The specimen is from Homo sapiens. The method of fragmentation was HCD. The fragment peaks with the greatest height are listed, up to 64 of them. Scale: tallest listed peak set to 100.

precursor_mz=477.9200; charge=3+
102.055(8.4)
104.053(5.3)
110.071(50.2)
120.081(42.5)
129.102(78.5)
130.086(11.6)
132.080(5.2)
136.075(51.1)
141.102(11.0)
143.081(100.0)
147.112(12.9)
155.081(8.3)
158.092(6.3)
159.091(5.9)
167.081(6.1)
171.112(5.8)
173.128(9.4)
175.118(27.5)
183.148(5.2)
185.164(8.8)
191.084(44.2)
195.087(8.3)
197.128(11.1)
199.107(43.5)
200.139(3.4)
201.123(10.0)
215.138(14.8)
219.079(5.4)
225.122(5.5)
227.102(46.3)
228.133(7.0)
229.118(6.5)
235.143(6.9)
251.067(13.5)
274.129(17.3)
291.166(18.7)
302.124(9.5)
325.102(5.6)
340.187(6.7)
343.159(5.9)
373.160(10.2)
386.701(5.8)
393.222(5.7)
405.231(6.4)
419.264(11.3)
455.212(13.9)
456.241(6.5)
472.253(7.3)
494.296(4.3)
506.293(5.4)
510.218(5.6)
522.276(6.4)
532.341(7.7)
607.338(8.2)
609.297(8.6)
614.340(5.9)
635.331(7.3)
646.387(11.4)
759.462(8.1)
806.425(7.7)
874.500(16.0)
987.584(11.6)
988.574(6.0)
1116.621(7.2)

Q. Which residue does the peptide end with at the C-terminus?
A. Lysine [K].

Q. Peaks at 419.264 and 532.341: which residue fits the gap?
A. The gap equals 113.077 and corresponds to leucine or isoleucine (L/I), which has a residue mass of 113.084.

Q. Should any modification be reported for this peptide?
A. No, there is none to report.

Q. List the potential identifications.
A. SMPEIDLNLKGSK - confident, 99%

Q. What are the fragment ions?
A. 102.06 is imm E, 104.05 is imm M, 129.10 is y1-H2O, 130.09 is y1-NH3, 147.11 is y1, 191.08 is a2, 219.08 is b2, 291.17 is y3, 340.19 is internal-PEI, 343.16 is internal-DLN, 405.23 is y11+++, 419.26 is y4, 455.21 is internal-PEID, 456.24 is internal-IDLN, 472.25 is p-NH3+++, 494.30 is y9++, 532.34 is y5, 607.34 is y11++, 646.39 is y6, 759.46 is y7, 874.50 is y8, 987.58 is y9, 1116.62 is y10